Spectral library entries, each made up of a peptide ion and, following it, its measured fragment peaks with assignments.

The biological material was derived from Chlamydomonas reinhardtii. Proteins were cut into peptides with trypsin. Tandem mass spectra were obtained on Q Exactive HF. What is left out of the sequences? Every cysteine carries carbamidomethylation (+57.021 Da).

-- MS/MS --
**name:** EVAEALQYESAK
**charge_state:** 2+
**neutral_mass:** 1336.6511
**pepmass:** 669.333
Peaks
129.102(4) y1-18
136.076(3) imm(Y)
147.113(2) y1
173.092(2)
175.119(7)
185.128(2)
199.180(2)
201.088(5)
201.123(10) a2
208.071(2)
210.419(2)
211.106(2) b2-18
219.136(2)
227.176(2)
229.118(4) b2
272.125(3) int(AEA)
282.145(3) b3-18
305.180(5) y3
320.173(7)
359.027(7)
361.027(2)
365.218(3)
404.719(3)
434.225(6) y4
440.237(3)
451.229(2)
492.255(3)
500.746(4)
504.267(4)
555.287(5) y10^2
562.296(4)
569.304(5)
585.220(2)
597.298(20) y5
605.280(6)
609.291(5)
621.802(6)
642.808(7)
644.378(5)
645.279(5)
648.315(7)
691.346(7)
698.325(14)
707.326(7) y6-18
725.346(12) y6
753.374(9)
755.399(13)
772.429(27)
819.392(22)
838.426(21) y7
909.474(61) y8
909.489(11)
940.446(23)
940.455(8)
1005.509(22)
1038.511(18) y9
1109.551(66) y10
1143.609(36)
1260.609(32)
1277.631(93)
1299.726(100)
1302.625(29)
1319.648(37)
1336.695(88)
How sure: high, 99%

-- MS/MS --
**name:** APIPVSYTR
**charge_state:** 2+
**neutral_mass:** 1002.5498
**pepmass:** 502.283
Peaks
120.081(2)
129.102(10)
136.076(4) imm(Y)
169.097(8) b2
169.133(2)
175.119(9) y1
197.128(3)
210.398(2)
214.118(2)
218.150(2)
219.136(3)
226.118(3)
229.118(2)
232.141(3)
246.155(2)
256.165(4)
261.142(5)
281.197(3)
284.161(2) int(PVS)
286.147(2)
293.218(5)
315.201(3)
346.182(3)
353.144(2)
361.696(4) y6^2
367.160(3)
397.353(2)
416.257(2)
421.280(2)
432.211(2)
433.157(2)
443.232(5)
469.248(4)
479.259(2)
487.295(3)
515.282(2)
519.259(3)
526.261(12) y4
542.263(5)
545.309(7)
558.335(5)
563.252(6)
568.293(4)
585.371(4)
597.115(3)
614.311(4)
625.329(13) y5
630.353(5)
656.797(5)
703.379(11)
714.345(17)
722.383(100) y6
737.385(5)
742.341(24)
743.454(8)
773.445(8)
776.380(13)
791.399(16)
802.424(9)
816.417(8)
827.441(7)
835.471(12) y7
888.462(9)
893.413(12)
How sure: high, 99%